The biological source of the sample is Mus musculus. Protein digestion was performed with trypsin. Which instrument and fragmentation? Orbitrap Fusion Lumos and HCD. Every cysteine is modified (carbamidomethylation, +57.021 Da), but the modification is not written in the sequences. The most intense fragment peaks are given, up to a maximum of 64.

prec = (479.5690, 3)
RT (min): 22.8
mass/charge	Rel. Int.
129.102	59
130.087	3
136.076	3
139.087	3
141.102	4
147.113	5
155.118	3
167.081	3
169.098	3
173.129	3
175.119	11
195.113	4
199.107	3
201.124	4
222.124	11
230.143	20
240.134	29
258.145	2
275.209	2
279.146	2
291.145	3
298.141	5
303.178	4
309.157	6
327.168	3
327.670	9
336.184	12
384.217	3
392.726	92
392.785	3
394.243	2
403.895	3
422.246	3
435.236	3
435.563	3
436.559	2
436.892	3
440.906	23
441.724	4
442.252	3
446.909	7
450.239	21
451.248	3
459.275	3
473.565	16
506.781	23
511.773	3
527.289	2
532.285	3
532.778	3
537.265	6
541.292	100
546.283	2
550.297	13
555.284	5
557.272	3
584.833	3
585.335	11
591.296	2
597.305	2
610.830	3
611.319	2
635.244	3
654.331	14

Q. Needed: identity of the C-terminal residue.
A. R, arginine.

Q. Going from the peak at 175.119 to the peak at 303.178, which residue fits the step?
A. The spacing of 128.059 matches glutamine (Q), whose residue mass is 128.059.

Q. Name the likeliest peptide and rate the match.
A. EKS[+79.9663]LDLPDRQR
Assignment confidence: 0.99

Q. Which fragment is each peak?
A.
y1: 175.119
y3^2: 230.143
b2-H2O: 240.134
b2: 258.145
y4-NH3^2: 279.146
y2: 303.178
b3-H3PO4: 327.168
y5-NH3^2: 327.670
y5^2: 336.184
y6^2: 392.726
y7-NH3^2: 441.724
y3-NH3: 442.252
p-H3PO4^3: 446.909
y7^2: 450.239
y3: 459.275
p-H2O^3: 473.565
y8^2: 506.781
y9-H3PO4^2: 541.292
b5-H3PO4: 555.284
b5-H2O: 635.244
y10^2: 654.331

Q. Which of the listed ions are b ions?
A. b2.

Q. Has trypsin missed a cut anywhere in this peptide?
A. Count: 2. Location: after K2 and R9.

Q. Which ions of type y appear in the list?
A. y1, y2, y3, y5, y6, y7, y8 and y10.

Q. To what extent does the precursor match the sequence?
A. From the calculated m/z, 479.5680, an error of +2.2 ppm follows.